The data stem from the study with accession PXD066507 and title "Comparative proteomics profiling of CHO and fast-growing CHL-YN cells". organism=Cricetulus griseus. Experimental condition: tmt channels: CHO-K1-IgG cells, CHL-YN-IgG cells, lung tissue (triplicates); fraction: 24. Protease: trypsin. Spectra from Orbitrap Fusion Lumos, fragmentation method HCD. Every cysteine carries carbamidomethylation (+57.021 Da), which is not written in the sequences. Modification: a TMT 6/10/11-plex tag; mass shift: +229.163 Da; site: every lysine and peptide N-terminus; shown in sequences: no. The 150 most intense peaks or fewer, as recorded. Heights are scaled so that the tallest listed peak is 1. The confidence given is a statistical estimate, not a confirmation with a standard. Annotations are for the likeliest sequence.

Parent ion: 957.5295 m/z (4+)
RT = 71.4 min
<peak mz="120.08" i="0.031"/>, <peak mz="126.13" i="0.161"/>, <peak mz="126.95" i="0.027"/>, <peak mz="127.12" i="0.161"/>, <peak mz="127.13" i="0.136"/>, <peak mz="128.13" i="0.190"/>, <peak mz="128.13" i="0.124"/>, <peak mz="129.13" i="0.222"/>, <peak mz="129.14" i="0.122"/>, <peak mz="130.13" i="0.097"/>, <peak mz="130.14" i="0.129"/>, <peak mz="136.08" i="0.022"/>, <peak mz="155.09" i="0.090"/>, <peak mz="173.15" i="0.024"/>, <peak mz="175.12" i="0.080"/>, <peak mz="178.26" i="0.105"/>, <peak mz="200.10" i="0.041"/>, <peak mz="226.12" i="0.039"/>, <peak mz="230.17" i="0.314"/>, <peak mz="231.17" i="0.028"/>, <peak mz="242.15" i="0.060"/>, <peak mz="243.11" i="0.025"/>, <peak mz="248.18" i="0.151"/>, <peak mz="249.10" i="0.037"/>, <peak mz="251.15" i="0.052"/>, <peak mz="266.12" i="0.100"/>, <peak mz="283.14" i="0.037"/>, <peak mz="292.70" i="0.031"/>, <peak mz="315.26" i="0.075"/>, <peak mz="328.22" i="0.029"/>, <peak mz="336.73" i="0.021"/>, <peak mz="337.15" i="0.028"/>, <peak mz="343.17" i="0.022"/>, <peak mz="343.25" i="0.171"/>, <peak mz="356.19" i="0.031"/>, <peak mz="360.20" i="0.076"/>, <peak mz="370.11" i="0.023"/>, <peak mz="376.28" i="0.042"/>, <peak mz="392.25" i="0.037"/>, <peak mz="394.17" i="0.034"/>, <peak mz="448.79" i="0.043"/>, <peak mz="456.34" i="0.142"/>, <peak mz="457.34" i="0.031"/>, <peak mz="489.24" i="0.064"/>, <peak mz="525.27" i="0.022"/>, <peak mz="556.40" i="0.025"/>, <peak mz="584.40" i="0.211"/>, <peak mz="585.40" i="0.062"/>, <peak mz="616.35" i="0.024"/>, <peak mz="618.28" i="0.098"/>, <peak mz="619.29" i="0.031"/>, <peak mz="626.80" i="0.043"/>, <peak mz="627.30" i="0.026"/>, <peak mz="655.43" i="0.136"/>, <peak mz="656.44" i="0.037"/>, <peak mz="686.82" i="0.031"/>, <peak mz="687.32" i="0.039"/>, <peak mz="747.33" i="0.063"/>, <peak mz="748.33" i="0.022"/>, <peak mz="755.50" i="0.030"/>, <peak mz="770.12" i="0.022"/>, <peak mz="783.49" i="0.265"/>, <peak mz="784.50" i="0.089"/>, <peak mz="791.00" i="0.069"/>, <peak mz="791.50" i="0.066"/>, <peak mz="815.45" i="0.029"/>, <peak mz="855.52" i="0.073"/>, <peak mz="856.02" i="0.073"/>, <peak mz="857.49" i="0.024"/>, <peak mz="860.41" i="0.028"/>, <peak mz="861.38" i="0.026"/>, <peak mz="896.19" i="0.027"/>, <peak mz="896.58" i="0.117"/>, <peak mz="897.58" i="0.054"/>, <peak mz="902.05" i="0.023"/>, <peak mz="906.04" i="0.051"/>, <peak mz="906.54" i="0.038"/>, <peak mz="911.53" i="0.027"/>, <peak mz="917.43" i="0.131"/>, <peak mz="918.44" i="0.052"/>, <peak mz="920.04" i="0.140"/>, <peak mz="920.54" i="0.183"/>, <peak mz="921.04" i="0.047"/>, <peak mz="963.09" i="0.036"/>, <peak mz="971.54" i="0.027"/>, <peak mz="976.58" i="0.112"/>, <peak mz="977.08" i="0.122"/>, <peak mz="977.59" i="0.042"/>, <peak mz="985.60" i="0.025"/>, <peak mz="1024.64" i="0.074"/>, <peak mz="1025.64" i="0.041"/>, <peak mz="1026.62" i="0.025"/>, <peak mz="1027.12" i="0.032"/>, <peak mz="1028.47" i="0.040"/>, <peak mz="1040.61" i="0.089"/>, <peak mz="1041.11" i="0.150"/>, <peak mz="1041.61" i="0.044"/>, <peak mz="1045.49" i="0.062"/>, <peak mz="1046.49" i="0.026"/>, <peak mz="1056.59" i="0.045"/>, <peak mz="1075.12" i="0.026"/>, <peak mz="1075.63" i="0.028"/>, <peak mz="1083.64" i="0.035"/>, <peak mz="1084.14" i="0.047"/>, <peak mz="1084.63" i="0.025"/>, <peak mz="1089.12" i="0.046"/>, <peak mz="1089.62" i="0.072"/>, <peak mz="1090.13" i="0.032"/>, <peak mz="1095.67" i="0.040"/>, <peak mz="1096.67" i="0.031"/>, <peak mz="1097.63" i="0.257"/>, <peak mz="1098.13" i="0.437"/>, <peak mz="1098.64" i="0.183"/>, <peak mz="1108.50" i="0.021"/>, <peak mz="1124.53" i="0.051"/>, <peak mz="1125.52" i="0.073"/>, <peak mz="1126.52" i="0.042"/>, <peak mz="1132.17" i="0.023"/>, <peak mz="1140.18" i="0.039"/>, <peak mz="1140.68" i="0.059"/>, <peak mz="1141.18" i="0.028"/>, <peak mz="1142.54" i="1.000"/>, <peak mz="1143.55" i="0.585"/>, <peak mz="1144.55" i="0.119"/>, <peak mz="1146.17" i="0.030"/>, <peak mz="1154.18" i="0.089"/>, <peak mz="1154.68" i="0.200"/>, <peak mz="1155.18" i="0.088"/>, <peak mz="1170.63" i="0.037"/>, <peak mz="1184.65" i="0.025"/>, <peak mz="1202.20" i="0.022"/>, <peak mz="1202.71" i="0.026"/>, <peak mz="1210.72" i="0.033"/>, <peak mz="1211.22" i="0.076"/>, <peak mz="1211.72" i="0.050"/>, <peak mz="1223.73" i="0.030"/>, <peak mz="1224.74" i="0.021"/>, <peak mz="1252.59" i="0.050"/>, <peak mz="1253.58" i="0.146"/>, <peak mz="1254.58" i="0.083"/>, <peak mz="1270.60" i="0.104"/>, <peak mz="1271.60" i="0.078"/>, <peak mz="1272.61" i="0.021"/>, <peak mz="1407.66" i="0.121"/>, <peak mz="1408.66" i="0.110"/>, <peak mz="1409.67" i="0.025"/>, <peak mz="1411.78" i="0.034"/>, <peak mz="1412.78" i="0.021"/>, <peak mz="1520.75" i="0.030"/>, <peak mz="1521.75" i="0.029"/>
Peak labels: y10 = 1142.54, y10 isotope = 1143.55, b15²⁺ isotope = 1098.13, cleaved tag = 230.17, b5 = 783.49, b15²⁺ = 1097.63, tag reporter = 129.13, b3 = 584.40, b16²⁺ isotope = 1154.68, tag reporter = 128.13, b15²⁺ 2nd isotope = 1098.64, b12²⁺ isotope = 920.54, b1 = 343.25, tag reporter = 127.12, tag reporter = 126.13, b14²⁺ isotope = 1041.11, y11-NH3 = 1253.58, b2 = 456.34, b12²⁺ = 920.04, b4 = 655.43, tag reporter = 127.13, y8 = 917.43, tag reporter = 130.14, tag reporter = 128.13, tag reporter = 129.14, b13²⁺ isotope = 977.08, y12 = 1407.66, y10 2nd isotope = 1144.55, b6 = 896.58, b13²⁺ = 976.58, y12 isotope = 1408.66, y11 = 1270.60, HQ internal = 266.12, y5 = 618.28, tag reporter = 130.13, b5 isotope = 784.50, b14²⁺ = 1040.61, b16²⁺ = 1154.18, b16²⁺ 2nd isotope = 1155.18, y11-NH3 isotope = 1254.58, y1 = 175.12, y11 isotope = 1271.60, y3 = 360.20, b17²⁺ isotope = 1211.22, a1 = 315.26, b7 = 1024.64, b11²⁺ isotope = 856.02, b11²⁺ = 855.52, y10-NH3 = 1125.52, b15-NH3²⁺ isotope = 1089.62, b10²⁺ = 791.00, b10²⁺ isotope = 791.50, y4 = 489.24, y6 = 747.33, b3 isotope = 585.40, y9 = 1045.49, LQ internal = 242.15, b6 isotope = 897.58, y8 isotope = 918.44, LH internal = 251.15, y10-H2O = 1124.53, y11-H2O = 1252.59, b17²⁺ 2nd isotope = 1211.72, b12²⁺ 2nd isotope = 921.04, b15-NH3²⁺ = 1089.12, b14²⁺ 2nd isotope = 1041.61, y11-H2O²⁺ = 626.80, b13²⁺ 2nd isotope = 977.59, y10-NH3 isotope = 1126.52, QA internal = 200.10, b7 isotope = 1025.64, b8 = 1095.67, y9-NH3 = 1028.47, QP internal = 226.12, b4 isotope = 656.44, PQG internal = 283.14, b17²⁺ = 1210.72, b15-NH3²⁺ 2nd isotope = 1090.13, b8 isotope = 1096.67, b2 isotope = 457.34, LQN internal = 356.19, y5 isotope = 619.29, a5 = 755.50, b9 = 1223.73, y13 = 1520.75, y13 isotope = 1521.75, cleaved tag isotope = 231.17, y7 = 860.41, b12-NH3²⁺ = 911.53, y9 isotope = 1046.49, b17-NH3²⁺ isotope = 1202.71, y11-H2O²⁺ isotope = 627.30, QN internal = 243.11, a3 = 556.40, y12 2nd isotope = 1409.67, KEE internal = 616.35, PQGLE internal = 525.27, y3-NH3 = 343.17, y6 isotope = 748.33, b17-NH3²⁺ = 1202.20, y11 2nd isotope = 1272.61, b9 isotope = 1224.74
Matches:
1. LLQAQLQAQKEELQNLLHQPQGLEEENAR - secure, 99%
Modifications: only the fixed ones; Calculated monoisotopic mass: 3826.0743 Da; Precursor mass error: +3.8 ppm; Matched intensity: 85%